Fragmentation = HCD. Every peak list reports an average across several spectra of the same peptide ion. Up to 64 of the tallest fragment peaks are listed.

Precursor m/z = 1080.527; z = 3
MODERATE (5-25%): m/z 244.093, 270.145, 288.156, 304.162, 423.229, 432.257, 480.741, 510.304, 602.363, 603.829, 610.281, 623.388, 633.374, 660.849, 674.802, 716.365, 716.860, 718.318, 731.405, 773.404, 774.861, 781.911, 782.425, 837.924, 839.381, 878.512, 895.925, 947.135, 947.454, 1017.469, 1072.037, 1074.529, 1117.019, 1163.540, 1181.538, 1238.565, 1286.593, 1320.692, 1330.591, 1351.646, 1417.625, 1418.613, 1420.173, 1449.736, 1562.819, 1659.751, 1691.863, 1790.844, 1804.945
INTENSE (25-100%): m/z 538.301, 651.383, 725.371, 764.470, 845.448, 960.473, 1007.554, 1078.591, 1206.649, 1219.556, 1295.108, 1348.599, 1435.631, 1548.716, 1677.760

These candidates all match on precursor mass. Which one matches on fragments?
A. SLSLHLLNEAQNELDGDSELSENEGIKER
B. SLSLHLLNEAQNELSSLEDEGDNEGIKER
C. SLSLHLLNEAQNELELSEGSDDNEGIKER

Selected: C, SLSLHLLNEAQNELELSEGSDDNEGIKER.

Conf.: 99%
Marked peaks: 304.162 (y2) | 432.257 (y3) | 602.363 (y5) | 731.405 (y6) | 845.448 (y7) | 423.229 (y7^2+) | 960.473 (y8) | 480.741 (y8^2+) | 1219.556 (y11) | 610.281 (y11^2+) | 1348.599 (y12) | 674.802 (y12^2+) | 1435.631 (y13) | 718.318 (y13^2+) | 1548.716 (y14) | 774.861 (y14^2+) | 1677.760 (y15) | 839.381 (y15^2+) | 1790.844 (y16) | 895.925 (y16^2+) | 1017.469 (y18^2+) | 1117.019 (y20^2+) | 1181.538 (y21^2+) | 1238.565 (y22^2+) | 1295.108 (y23^2+) | 1351.646 (y24^2+) | 1420.173 (y25^2+) | 288.156 (b3) | 538.301 (b5) | 651.383 (b6) | 764.470 (b7) | 878.512 (b8) | 1007.554 (b9) | 1078.591 (b10) | 1206.649 (b11) | 603.829 (b11^2+) | 1320.692 (b12) | 660.849 (b12^2+) | 1449.736 (b13) | 725.371 (b13^2+) | 1562.819 (b14) | 781.911 (b14^2+) | 1691.863 (b15) | 1804.945 (b16) | 1330.591 (y12-18) | 1417.625 (y13-18) | 1418.613 (y13-17) | 1659.751 (y15-18) | 1286.593 (y23-17^2+) | 270.145 (b3-18) | 633.374 (b6-18) | 716.365 (b13-18^2+) | 716.860 (b13-17^2+) | 773.404 (b14-17^2+) | 837.924 (b15-17^2+) | 510.304 (a5) | 623.388 (a6) | 1074.529 (precursor-18^3+) | 244.093 (internal-NE) | 782.425 (b14^2+ isotope)